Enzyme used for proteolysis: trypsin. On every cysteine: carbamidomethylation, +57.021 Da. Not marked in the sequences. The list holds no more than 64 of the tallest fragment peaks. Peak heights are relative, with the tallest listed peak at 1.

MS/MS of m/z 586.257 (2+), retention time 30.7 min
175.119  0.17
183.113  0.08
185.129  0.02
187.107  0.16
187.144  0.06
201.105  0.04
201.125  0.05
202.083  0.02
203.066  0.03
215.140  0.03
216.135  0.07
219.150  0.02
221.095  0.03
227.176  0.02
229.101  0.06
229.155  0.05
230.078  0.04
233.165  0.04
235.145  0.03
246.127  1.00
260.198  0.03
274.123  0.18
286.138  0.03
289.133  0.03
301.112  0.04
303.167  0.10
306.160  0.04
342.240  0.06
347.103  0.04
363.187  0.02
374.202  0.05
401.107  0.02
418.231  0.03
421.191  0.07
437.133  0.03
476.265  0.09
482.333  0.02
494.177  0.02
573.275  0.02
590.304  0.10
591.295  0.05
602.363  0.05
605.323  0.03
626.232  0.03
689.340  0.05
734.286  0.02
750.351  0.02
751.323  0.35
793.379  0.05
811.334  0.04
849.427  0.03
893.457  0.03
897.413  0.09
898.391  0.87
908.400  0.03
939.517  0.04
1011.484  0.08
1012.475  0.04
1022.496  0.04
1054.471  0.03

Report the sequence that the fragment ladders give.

The precursor ion (m/z 586.257, charge 2+) has a neutral mass of 1170.499 Da.

The y series is read from the C-terminus and starts from water plus a proton (19.018):
y1 175.119: +156.101 = R
y2 306.160: +131.041 = M
y4 476.265: +170.105 = tentatively A + V, or G + L/I, order unknown
y5 591.295: +115.030 = a gap consistent with D
y6 751.323: +160.028 = C(+57.02)
y7 898.391: +147.068 = F
y8 1011.484: +113.093 = L/I
Last y ion to whole peptide (MH+): 160.02 = C(+57.02)

b ions read from the N-terminal end; the starting point is a proton (1.007):
b2 274.123: +273.116 = tentatively C(+57.02) + L/I, or S + W, order unknown
b3 421.191: +147.068 = F

Putting the steps together: CLFC{115.030}{170.105}MR. This is not a full sequence. I and L are not distinguished.

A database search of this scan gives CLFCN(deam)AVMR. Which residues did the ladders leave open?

N(deam) weighs 115.027, for the gap of 115.030.
AV weighs 170.106, for the gap of 170.105.
Total: 1170.498 Da calculated, 1170.499 Da from the precursor.

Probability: 0.99
Ions assigned:
m/z 246.127: a2
m/z 898.391: y7
m/z 751.323: y6
m/z 274.123: b2
m/z 175.119: y1
m/z 476.265: y4
m/z 1011.484: y8
m/z 421.191: b3
m/z 591.295: y5
m/z 306.160: y2
m/z 347.103: internal CN(deam)A
m/z 289.133: y2-NH3
m/z 286.138: internal N(deam)AV